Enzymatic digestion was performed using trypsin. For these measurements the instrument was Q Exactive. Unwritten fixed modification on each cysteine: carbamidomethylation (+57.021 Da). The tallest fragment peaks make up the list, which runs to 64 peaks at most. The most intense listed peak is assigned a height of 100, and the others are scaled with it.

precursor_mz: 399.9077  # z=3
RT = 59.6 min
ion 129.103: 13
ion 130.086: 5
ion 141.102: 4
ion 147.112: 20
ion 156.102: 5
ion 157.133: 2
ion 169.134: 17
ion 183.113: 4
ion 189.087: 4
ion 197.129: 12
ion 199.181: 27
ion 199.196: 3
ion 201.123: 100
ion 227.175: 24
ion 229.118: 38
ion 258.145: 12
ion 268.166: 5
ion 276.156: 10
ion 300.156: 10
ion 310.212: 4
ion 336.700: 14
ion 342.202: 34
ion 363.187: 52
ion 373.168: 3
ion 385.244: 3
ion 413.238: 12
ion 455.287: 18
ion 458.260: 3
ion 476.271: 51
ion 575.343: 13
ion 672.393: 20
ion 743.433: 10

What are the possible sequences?
  DIILAPVISEK - very high

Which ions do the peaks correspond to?
147.112 is y1, 276.156 is y2, 363.187 is y3, 476.271 is y4, 575.343 is y5, 672.393 is y6, 336.700 is y6(2+), 743.433 is y7, 229.118 is b2, 342.202 is b3, 455.287 is b4, 129.103 is y1-18, 130.086 is y1-17, 258.145 is y2-18, 458.260 is y4-18, 201.123 is a2, 169.134 is int PV-28, 197.129 is int PV, 199.181 is int II-28, 227.175 is int II, 268.166 is int APV, 310.212 is int PVI

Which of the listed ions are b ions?
b2, b3 and b4.

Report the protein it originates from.
Large ribosomal subunit protein uL23 (rplW, P9WHB9), residues 9 to 19.

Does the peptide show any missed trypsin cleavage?
No.

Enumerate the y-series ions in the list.
y1, y2, y3, y4, y5, y6 and y7.